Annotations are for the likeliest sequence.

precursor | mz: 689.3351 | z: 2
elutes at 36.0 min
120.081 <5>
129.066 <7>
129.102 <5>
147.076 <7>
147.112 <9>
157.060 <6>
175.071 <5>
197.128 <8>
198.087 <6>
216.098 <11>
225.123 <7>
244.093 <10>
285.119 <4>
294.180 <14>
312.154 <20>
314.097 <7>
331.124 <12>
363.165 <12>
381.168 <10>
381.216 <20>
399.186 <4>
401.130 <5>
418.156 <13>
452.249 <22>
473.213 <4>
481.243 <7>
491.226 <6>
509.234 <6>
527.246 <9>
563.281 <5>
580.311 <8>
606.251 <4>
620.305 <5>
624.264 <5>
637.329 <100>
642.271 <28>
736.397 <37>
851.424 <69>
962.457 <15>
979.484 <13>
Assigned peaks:
147.112	y_1
294.180	y_2
381.216	y_3
452.249	y_4
580.311	y_5
637.329	y_6
736.397	y_7
851.424	y_8
979.484	y_9
225.123	b_2
312.154	b_3
399.186	b_4
527.246	b_5
642.271	b_6
129.102	y_1-18
563.281	y_5-17
620.305	y_6-17
962.457	y_9-17
481.243	y_9-18(2+)
509.234	b_5-18
624.264	b_6-18
197.128	a_2
147.076	int. SS-28
157.060	int. SS-18
175.071	int. SS
198.087	int. SQ-18
216.098	int. SQ
244.093	int. QD
331.124	int. SQD
418.156	int. SSQD
120.081	imm F
Peptide call: [-17.0265]-QLSSQDVGQASFK - 0.99
Mods: cyclisation to pyroglutamate on the N-terminus | Formula: C59H92N16O22 | Calculated monoisotopic mass: 1376.6572 Da | Error: -1.1 ppm | Explained intensity: 89% | Backbone bonds with an ion: 11 of 12 | Source protein: tRNA (adenine(37)-N6)-methyltransferase (TRMO, Q9BU70) | Residues: 351-363 | Protein's organism: Homo sapiens | Measured neutral mass: 1376.656 Da | Order not shown by the fragments: Q1-L2

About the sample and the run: The sample was sourced from Homo sapiens. Dissociation method: HCD.